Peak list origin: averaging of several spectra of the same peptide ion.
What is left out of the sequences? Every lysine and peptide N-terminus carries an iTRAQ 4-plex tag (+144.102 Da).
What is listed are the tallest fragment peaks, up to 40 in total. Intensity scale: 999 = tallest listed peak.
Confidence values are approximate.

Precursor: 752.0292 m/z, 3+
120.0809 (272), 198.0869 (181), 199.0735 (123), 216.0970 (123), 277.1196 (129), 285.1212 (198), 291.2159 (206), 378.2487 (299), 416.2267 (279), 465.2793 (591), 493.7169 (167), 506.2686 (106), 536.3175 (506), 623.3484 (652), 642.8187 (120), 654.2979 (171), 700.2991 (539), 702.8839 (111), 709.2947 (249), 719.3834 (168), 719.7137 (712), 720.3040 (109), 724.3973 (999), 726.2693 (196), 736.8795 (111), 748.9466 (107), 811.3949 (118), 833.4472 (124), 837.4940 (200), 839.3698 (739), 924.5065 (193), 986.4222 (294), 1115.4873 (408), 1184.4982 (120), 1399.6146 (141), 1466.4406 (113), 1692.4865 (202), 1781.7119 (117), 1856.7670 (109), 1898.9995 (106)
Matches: {"TTS[Phospho]PDLFESQSLTSASSK": "likely", "TT[Phospho]SPDLFESQSLTSASSK": "long shot", "T[Phospho]TSPDLFESQSLTSASSK": "long shot"}
Positional isomers that this scan does not fully resolve.
Protein: Epsin-2 (Epn2, Q8CHU3); Position in protein: 441-458
Fragment annotation, assuming the first: 120.0809: imm. F, 198.0869: int. SQ-H2O, 216.0970: int. SQ, 277.1196: int. FE, 291.2159: y1, 378.2487: y2, 416.2267: b3-H3PO4, 465.2793: y3, 536.3175: y4, 623.3484: y5, 724.3973: y6, 839.3698: b6, 924.5065: y8, 1115.4873: b8, 1184.4982: b9-H2O

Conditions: The sample material stems from Mus musculus. The method of fragmentation was HCD.